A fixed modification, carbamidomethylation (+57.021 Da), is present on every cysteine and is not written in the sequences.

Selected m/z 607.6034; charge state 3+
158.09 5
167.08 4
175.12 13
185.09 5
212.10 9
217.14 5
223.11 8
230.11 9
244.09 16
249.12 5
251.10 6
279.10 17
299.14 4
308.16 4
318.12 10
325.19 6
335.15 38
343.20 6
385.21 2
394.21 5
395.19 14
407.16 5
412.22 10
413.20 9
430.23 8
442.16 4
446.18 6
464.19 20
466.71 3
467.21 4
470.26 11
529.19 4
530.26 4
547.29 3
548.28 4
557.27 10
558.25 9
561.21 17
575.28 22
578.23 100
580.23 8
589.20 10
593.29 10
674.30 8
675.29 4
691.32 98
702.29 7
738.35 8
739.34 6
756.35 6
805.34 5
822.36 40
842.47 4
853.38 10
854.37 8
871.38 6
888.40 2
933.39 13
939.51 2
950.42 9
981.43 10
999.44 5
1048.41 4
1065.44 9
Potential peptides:
- QTLSYYDQMLNECR, 99%
Modified residues: only the fixed ones
Molecular formula: C76H117N21O27S2
Precursor error: +0.8 ppm
Organism: Bdellovibrio bacteriovorus
Precursor neutral mass: 1819.788 Da
Order taken from the database: Q1-T2
Matched peaks: 175.12 y1; 335.15 y2; 464.19 y3; 578.23 y4; 691.32 y5; 822.36 y6; 950.42 y7; 1065.44 y8; 230.11 b2; 343.20 b3; 430.23 b4; 593.29 b5; 756.35 b6; 871.38 b7; 999.44 b8; 158.09 y1-NH3; 318.12 y2-NH3; 446.18 y3-H2O; 561.21 y4-NH3; 674.30 y5-NH3; 805.34 y6-NH3; 933.39 y7-NH3; 466.71 y7-H2O++; 1048.41 y8-NH3; 212.10 b2-H2O; 325.19 b3-H2O; 412.22 b4-H2O; 413.20 b4-NH3; 575.28 b5-H2O; 738.35 b6-H2O; 853.38 b7-H2O; 981.43 b8-H2O; 223.11 int SY-CO; 244.09 int DQ; 251.10 int SY; 279.10 int YD; 407.16 int YDQ; 442.16 int YYD; 529.19 int SYYD

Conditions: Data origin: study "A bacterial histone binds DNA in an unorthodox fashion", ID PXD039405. The peptides result from digestion with trypsin. Fragmentation | HCD.